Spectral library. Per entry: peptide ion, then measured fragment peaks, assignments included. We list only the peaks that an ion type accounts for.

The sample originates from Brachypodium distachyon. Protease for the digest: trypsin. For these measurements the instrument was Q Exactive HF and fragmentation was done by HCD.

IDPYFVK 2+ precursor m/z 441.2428
{120.081, 31} imm F
{129.102, 33} y1-H2O
{130.087, 20} y1-NH3
{136.076, 27} imm Y
{147.113, 39} y1
{201.123, 76} a2
{213.087, 5} int. DP
{219.150, 7} int. FV-CO
{228.171, 5} y2-H2O
{229.118, 49} b2
{233.128, 39} int. PY-CO
{246.181, 33} y2
{247.144, 4} int. FV
{261.123, 69} int. PY
{283.144, 3} int. YF-CO
{311.139, 10} int. YF
{326.170, 2} b3
{327.187, 26} y5++
{376.150, 11} int. DPY
{393.249, 43} y3
{408.192, 78} int. PYF
{410.205, 3} int. YFV
{507.259, 16} int. PYFV
{523.221, 8} int. DPYF
{556.311, 29} y4
{653.366, 100} y5
{768.396, 16} y6
Estimated probability: 99%

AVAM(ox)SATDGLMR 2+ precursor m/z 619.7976
{112.087, 3} imm R-NH3
{143.118, 86} a2
{155.081, 11} int. AT-H2O
{158.092, 5} y1-NH3
{171.113, 81} b2
{173.093, 4} int. AT
{175.119, 46} y1
{207.079, 4} int. M(ox)S-CO
{219.080, 32} int. AM(ox)
{235.075, 9} int. M(ox)S
{242.150, 42} b3
{288.101, 9} int. AM(ox)S-H2O
{289.136, 3} y2-NH3
{306.112, 13} int. AM(ox)S
{306.159, 10} y2
{318.147, 3} int. VAM(ox)
{377.146, 4} int. AM(ox)SA
{389.187, 6} b4
{416.702, 4} y8-H2O++
{476.266, 50} y4
{490.223, 5} y9-H2O++
{525.739, 3} y10-H2O++
{591.292, 19} y5
{692.340, 40} y6
{763.376, 35} y7
{832.398, 13} y8-H2O
{850.410, 100} y8
{933.443, 14} b10
{997.444, 14} y9
{1004.484, 32} y10-CH4SO
{1068.485, 18} y10
Estimated probability: 99%

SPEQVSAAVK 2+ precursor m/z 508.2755
{129.102, 100} y1-H2O
{130.086, 29} y1-NH3
{147.113, 41} y1
{157.097, 35} a2
{167.081, 3} b2-H2O
{185.092, 23} b2
{212.104, 4} int. SAA-H2O
{230.113, 5} int. SAA
{240.134, 6} int. VSA-H2O
{242.149, 7} int. AAV
{246.181, 9} y2
{258.145, 9} int. VSA
{296.124, 7} b3-H2O
{314.135, 7} b3
{317.218, 5} y3
{329.182, 8} int. VSAA
{355.161, 9} int. PEQ
{442.191, 6} b4
{464.759, 11} y9++
{475.288, 18} y5
{574.355, 17} y6
{685.388, 8} y7-NH3
{702.413, 15} y7
{813.447, 4} y8-H2O
{831.456, 20} y8
Estimated probability: 99%